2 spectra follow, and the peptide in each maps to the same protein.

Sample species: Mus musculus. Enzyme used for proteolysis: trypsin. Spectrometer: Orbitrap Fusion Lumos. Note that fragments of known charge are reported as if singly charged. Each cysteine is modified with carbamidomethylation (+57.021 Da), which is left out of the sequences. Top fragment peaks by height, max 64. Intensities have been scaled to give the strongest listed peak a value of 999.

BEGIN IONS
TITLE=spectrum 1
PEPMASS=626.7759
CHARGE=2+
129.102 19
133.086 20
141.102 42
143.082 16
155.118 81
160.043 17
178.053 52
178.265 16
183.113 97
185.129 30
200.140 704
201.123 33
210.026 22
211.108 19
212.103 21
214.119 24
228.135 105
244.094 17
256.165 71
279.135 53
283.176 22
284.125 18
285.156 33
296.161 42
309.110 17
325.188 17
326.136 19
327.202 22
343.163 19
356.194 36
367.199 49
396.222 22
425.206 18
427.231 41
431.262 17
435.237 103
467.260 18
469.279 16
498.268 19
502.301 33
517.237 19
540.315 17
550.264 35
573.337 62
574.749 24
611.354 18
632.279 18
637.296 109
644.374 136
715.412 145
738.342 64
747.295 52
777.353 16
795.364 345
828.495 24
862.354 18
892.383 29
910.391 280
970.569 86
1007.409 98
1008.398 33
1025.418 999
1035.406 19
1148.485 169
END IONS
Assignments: 200.14 (a_2) | 211.11 (b_2-NH3) | 228.14 (b_2) | 279.14 (y_2) | 326.14 (b_3-NH3) | 343.16 (b_3) | 435.24 (y_3) | 550.26 (y_4) | 637.30 (y_5) | 738.34 (y_6) | 777.35 (y_7-H2O) | 795.36 (y_7) | 892.38 (y_8-H2O) | 910.39 (y_8) | 1007.41 (y_9-H2O) | 1008.40 (y_9-NH3) | 1025.42 (y_9)
Likeliest peptide: NIDDGTSDRPY - firm, 99%

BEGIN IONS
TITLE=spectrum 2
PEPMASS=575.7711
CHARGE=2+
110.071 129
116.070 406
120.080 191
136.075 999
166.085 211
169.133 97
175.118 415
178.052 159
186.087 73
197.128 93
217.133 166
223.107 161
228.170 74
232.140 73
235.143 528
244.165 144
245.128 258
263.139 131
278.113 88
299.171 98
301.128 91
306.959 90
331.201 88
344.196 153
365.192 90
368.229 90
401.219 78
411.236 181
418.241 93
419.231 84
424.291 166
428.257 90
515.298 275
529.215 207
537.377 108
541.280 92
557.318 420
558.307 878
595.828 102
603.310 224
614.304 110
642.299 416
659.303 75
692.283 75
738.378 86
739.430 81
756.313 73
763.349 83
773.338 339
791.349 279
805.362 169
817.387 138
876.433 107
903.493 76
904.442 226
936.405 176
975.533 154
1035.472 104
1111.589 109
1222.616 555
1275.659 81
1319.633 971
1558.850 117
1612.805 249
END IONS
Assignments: 110.07 (imm H) | 116.07 (y_1) | 136.08 (imm Y) | 235.14 (a_2) | 245.13 (b_2-H2O) | 263.14 (b_2) | 365.19 (NHL internal) | 529.22 (NYNH internal) | 763.35 (a_6) | 773.34 (b_6-H2O) | 791.35 (b_6) | 876.43 (a_7) | 904.44 (b_7) | 1035.47 (b_8)
Likeliest peptide: VYNYNHLMP - good, 95%

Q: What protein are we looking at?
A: Large ribosomal subunit protein eL27 (Rpl27, P61358).

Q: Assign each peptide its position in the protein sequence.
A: NIDDGTSDRPY (28-38), VYNYNHLMP (74-82).

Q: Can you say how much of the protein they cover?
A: A total of 20 of 136 residues (15%).